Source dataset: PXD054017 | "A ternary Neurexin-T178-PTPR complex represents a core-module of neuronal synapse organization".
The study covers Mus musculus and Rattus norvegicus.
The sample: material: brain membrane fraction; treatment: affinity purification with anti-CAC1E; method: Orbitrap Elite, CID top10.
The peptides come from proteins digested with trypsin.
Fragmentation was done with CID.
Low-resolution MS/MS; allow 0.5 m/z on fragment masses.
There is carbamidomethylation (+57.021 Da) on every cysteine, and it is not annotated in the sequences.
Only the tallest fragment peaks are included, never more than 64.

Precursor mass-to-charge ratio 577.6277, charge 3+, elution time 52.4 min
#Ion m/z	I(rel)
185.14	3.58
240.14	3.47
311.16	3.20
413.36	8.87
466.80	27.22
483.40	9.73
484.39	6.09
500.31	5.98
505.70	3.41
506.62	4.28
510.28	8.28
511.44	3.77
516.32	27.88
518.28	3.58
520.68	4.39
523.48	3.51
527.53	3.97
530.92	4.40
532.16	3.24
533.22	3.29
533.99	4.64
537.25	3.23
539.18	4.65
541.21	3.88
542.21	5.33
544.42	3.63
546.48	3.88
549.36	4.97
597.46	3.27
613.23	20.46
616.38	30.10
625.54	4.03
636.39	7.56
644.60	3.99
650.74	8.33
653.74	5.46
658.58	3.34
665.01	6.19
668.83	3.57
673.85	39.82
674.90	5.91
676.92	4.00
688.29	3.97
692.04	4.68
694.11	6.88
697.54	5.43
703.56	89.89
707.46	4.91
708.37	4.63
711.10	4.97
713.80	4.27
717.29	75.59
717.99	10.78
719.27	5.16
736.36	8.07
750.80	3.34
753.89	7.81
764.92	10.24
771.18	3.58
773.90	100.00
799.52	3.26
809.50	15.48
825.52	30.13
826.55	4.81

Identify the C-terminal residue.
Arginine, written R.

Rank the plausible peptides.
  LALSDSPDGRPGGFWR 99%

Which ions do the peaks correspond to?
185.14 (b2), 466.80 (y8++), 500.31 (b5), 616.38 (y11++), 673.85 (y12++), 717.29 (y13++), 719.27 (y6), 764.92 (y14-H2O++), 773.90 (y14++), 799.52 (b8), 809.50 (y15++)

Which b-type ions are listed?
b2, b5 and b8.

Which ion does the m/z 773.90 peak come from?
m/z 773.90 is y14++: the last 14 residues (LSDSPDGRPGGFWR), charge 2+.

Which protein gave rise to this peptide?
Voltage-gated potassium channel KCNC1 (Kcnc1, P15388, Mus musculus), residues 155 to 170 (other genes whose proteins hold it: 1).